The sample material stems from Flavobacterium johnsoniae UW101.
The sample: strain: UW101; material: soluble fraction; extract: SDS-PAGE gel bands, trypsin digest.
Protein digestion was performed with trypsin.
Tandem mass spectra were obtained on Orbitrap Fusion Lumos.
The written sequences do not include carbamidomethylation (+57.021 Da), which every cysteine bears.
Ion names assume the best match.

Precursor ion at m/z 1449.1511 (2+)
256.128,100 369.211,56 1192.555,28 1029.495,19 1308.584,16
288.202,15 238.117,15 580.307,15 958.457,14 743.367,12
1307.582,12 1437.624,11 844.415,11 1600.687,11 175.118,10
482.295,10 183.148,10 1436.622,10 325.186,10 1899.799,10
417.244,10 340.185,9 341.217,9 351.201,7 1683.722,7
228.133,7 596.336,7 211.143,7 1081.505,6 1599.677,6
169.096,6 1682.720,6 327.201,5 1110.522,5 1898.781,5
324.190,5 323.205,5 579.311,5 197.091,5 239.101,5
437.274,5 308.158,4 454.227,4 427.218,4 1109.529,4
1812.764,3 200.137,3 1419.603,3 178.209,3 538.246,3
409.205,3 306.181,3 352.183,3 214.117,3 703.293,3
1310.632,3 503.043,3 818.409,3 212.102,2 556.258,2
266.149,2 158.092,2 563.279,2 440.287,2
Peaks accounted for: y1-NH3 at 158.092 | y1 at 175.118 | int PI-CO at 183.148 | int PI at 211.143 | int NP at 212.102 | a2 at 228.133 | b2-H2O at 238.117 | b2-NH3 at 239.101 | b2 at 256.128 | y2 at 288.202 | int INP at 325.186 | int PIE at 340.185 | a3 at 341.217 | b3-H2O at 351.201 | b3-NH3 at 352.183 | b3 at 369.211 | y3 at 417.244 | int PIES at 427.218 | int NPIE at 454.227 | b4 at 482.295 | int PIESE at 556.258 | y4-NH3 at 563.279 | b5-NH3 at 579.311 | y4 at 580.307 | b5 at 596.336 | int PIESEM[+15.9949] at 703.293 | y5 at 743.367 | y6 at 844.415 | y7 at 958.457 | y8 at 1029.495 | y9 at 1192.555 | y10 at 1307.582 | y10 M+1 at 1308.584 | y11-NH3 at 1419.603 | y11 at 1436.622 | y11 M+1 at 1437.624 | y12 at 1599.677 | y12 M+1 at 1600.687 | y13-CH4SO at 1682.720 | y13-CH4SO M+1 at 1683.722
Rank 1: [+42.0106]-VNIINPIESEM[+15.9949]YEDYANTYYELR
Conf.: 70%
Precursor neutral mass: 2896.288 Da